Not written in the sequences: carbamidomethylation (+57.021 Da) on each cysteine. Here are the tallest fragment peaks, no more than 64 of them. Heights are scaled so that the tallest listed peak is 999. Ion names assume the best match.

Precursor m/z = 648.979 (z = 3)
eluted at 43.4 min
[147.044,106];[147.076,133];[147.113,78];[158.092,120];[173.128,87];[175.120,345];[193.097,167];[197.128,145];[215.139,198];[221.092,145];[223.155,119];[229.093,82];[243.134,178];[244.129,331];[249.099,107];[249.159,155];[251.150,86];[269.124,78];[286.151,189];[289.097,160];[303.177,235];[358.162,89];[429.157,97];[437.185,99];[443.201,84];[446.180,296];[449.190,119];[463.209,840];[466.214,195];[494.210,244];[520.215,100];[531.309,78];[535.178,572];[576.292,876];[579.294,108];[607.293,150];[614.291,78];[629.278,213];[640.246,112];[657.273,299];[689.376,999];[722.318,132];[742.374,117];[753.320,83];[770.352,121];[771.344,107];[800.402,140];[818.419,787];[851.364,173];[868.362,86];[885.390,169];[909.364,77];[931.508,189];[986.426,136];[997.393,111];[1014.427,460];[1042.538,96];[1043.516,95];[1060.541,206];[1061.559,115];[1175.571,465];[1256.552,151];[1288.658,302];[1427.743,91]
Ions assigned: y1 175.120 | y2 303.177 | y3 463.209 | y4 576.292 | y5 689.376 | y6 818.419 | y7 931.508 | y8 1060.541 | y9 1175.571 | y10 1288.658 | b2 221.092 | b5 520.215 | b6 657.273 | b7 770.352 | b8 885.390 | b8++ 443.201 | b9 1014.427 | b11 1256.552 | y1-NH3 158.092 | y2-NH3 286.151 | y3-NH3 446.180 | y6-H2O 800.402 | y8-H2O 1042.538 | y8-NH3 1043.516 | b6-NH3 640.246 | b8-NH3 868.362 | b9-NH3 997.393 | a2 193.097 | a6 629.278 | a9 986.426 | int(EI-CO) 215.139 | int(HI-CO) 223.155 | int(GGN) 229.093 | int(EI) 243.134 | int(HI) 251.150 | int(CQ) 289.097 | int(IDE) 358.162
Top candidate: YGGNQHIDEIELLCQR, very high
Calculated mass: 1943.9160 Da
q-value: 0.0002
Species: Madurella mycetomatis
Observed mass: 1943.915 Da
Specificity: one end was not made by the enzyme

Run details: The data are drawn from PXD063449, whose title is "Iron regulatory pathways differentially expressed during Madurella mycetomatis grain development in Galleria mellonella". Organism of origin: Madurella mycetomatis. Recorded for this sample: strain: MM55; material: mycelia; treatment: iron limitation; time: 7 days; medium: iron-deplete yeast nitrogen base with glucose and glutamine, pH 6.5; extract: SDS lysate, FASP tryptic digest. Digestion was done with trypsin. Instrument used: Q Exactive. Fragmentation used: HCD.